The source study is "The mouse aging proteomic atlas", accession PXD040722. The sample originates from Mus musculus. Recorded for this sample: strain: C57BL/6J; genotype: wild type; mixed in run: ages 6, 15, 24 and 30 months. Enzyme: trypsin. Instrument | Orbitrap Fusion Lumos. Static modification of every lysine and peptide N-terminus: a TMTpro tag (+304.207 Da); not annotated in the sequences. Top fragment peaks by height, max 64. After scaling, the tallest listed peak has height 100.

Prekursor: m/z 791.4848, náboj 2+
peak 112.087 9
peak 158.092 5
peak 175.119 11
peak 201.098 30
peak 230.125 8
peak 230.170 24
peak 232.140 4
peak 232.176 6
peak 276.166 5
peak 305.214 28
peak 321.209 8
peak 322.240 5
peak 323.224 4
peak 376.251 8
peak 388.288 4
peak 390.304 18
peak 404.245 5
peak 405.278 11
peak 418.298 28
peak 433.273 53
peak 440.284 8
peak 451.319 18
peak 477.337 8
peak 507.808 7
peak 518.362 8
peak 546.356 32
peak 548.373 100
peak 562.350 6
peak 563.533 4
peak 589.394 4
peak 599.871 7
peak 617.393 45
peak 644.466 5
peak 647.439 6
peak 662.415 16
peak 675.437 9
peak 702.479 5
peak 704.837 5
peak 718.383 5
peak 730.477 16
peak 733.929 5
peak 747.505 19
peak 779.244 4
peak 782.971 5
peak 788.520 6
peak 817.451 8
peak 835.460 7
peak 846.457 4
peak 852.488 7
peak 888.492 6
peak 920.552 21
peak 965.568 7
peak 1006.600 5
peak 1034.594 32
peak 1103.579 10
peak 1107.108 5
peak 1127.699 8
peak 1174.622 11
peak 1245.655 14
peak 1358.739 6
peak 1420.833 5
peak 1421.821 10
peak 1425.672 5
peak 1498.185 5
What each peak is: 451.319 -> y1, 548.373 -> y2, 662.415 -> y3, 852.488 -> y4, 965.568 -> y5, 433.273 -> b1, 546.356 -> b2, 617.393 -> b3, 730.477 -> b4, 920.552 -> b5, 1034.594 -> b6, 835.460 -> y4-17, 405.278 -> a1, 518.362 -> a2, 589.394 -> a3, 702.479 -> a4, 1006.600 -> a6, 782.971 -> precursor-17^2, 305.214 -> intact tag
Leading candidate: QLALW[Trp->Kynurenin]NPK (prob. 90%)
Bonds covered: 7 of 7
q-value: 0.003
Protein: Coronin-1C (Coro1c, Q9WUM4)
Precursor neutral mass: 1580.955 Da
Order not shown by the fragments: none